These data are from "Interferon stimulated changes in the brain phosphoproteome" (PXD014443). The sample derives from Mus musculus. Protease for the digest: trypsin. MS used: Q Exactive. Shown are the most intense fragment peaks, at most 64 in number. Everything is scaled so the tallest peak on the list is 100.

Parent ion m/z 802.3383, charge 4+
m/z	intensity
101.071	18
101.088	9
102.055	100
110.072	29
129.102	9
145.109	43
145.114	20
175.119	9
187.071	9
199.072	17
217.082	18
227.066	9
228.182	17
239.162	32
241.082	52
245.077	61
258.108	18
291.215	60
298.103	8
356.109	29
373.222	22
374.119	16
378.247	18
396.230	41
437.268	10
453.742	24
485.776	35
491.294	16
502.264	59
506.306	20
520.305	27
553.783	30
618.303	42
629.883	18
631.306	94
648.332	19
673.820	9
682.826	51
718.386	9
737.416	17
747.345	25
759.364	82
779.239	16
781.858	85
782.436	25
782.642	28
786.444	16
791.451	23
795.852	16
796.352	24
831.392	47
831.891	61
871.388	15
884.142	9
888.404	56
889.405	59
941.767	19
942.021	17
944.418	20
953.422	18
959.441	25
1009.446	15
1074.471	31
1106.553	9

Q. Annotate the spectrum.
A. {"291.215": "y1", "378.247": "y2", "506.306": "y4", "791.451": "y6", "396.230": "y6++", "453.742": "y7++", "1106.553": "y9", "553.783": "y9++", "618.303": "y10++", "682.826": "y11++", "747.345": "y12++", "373.222": "b2", "502.264": "b3", "631.306": "b4", "759.364": "b5", "888.404": "b6", "959.441": "b7", "1074.471": "b8", "673.820": "y11-H2O++", "781.858": "y13-H3PO4++", "831.392": "y14-H3PO4++", "953.422": "y16-H3PO4++", "871.388": "b6-NH3", "187.071": "internal AD", "217.082": "internal DE-CO", "227.066": "internal DE-H2O", "245.077": "internal DE", "258.108": "internal EQ", "356.109": "internal DEE-H2O", "374.119": "internal DEE", "101.071": "Q immonium", "102.055": "E immonium", "145.109": "whole tag", "831.891": "y14-H3PO4++ isotope", "889.405": "b6 isotope"}

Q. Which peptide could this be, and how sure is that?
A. [iTRAQ4plex]-VEEEQEADEEDVS[Phospho]EEEAEDREGASK[iTRAQ4plex]
Probability correct: 99%

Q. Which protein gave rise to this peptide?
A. Thioredoxin-related transmembrane protein 1 (Tmx1, Q8VBT0), residues 233 to 257.

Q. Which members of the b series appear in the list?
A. b2, b3, b4, b5, b6, b7 and b8.

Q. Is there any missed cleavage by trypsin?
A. 1; cleavage was missed after R20.

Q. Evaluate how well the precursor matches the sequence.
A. The calculated m/z equals 802.3370; accordingly, the error equals +1.7 ppm.